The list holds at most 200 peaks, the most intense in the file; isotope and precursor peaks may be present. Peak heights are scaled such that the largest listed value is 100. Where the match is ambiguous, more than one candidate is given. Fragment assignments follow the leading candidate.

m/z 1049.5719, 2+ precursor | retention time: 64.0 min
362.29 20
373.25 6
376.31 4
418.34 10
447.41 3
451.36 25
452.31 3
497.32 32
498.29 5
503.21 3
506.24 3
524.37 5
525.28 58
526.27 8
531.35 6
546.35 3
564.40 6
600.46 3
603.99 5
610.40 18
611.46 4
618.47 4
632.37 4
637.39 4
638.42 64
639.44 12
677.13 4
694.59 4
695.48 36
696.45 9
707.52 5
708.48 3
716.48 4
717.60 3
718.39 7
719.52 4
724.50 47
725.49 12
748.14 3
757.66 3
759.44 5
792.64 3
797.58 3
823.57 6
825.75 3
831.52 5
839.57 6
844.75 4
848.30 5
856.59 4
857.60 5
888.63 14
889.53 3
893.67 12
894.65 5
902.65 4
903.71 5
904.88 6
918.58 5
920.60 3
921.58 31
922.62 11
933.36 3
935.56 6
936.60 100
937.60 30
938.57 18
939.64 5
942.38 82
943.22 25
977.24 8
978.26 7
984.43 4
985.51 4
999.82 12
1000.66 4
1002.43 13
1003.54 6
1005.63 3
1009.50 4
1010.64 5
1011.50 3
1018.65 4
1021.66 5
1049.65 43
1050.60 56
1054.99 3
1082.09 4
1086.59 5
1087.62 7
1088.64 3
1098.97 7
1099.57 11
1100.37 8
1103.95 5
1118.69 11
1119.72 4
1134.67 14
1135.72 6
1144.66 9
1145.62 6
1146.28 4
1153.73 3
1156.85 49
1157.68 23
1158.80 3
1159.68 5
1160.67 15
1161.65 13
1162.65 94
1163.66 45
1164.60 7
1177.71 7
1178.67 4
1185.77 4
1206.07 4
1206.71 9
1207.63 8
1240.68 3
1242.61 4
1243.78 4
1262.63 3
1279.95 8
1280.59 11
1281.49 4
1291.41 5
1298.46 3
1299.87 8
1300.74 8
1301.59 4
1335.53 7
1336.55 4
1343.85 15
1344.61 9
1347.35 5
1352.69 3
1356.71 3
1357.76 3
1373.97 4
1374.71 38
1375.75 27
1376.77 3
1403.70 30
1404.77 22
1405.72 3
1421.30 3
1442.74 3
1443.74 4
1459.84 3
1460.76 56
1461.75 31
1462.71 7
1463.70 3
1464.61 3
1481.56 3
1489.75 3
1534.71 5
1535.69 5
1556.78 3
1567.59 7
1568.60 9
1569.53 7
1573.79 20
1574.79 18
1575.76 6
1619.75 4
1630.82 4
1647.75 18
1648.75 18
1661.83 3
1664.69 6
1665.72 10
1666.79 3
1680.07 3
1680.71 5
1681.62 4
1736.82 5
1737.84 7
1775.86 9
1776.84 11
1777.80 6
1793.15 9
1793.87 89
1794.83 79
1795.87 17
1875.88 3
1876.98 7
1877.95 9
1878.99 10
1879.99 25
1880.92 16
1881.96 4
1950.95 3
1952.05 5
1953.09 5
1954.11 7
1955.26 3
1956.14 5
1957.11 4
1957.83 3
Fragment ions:
y1	451.36
y2	564.40
y3	724.50
y4	839.57
y5	936.60
y7	1177.71
y9	1403.70
y10	1460.76
y11	1573.79
b1	362.29
b2	525.28
b3	638.42
b4	695.48
b6	921.58
b8	1162.65
b10	1374.71
b11	1534.71
b12	1647.75
y5-H2O	918.58
y7-H2O	1159.68
y7-NH3	1160.67
y10-NH3	1443.74
b8-H2O	1144.66
b10-H2O	1356.71
b12-NH3	1630.82
a2	497.32
a3	610.40
a8	1134.67
y1 iso1	452.31
b2 iso1	526.27
b3 iso1	639.44
b4 iso1	696.45
y3 iso1	725.49
b6 iso1	922.62
y5 iso1	937.60
y7-NH3 iso1	1161.65
b8 iso1	1163.66
y7 iso1	1178.67
b10 iso1	1375.75
y9 iso1	1404.77
y10 iso1	1461.75
b11 iso1	1535.69
y11 iso1	1574.79
b12 iso1	1648.75
Top hit: (+304.21)-GYLGPEQLPDC(+57.02)LK(+304.21)
Confidence: 99%
Other candidates: -
Formula: C80[13C]14H152N22[15N]2O27S
Theoretical neutral mass: 2097.1390 Da
Precursor error: -4.6 ppm
Explained intensity: 45%
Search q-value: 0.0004
Neutral mass: 2097.129 Da
Order taken from the database: P5-E6, Q7-L8

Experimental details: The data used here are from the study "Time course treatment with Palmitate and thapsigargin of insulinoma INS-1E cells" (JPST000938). The sample was taken from Rattus rattus. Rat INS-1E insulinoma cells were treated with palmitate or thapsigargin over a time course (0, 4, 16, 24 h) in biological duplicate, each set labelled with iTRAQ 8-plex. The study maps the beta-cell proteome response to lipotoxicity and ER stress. Sample details: material: INS-1E insulinoma cells; strain: INS-1E. Peptides were generated by digestion with trypsin. Fragmentation was carried out by CID, with LTQ Orbitrap Velos as the instrument. MS2 resolution: low (0.5 m/z tolerance).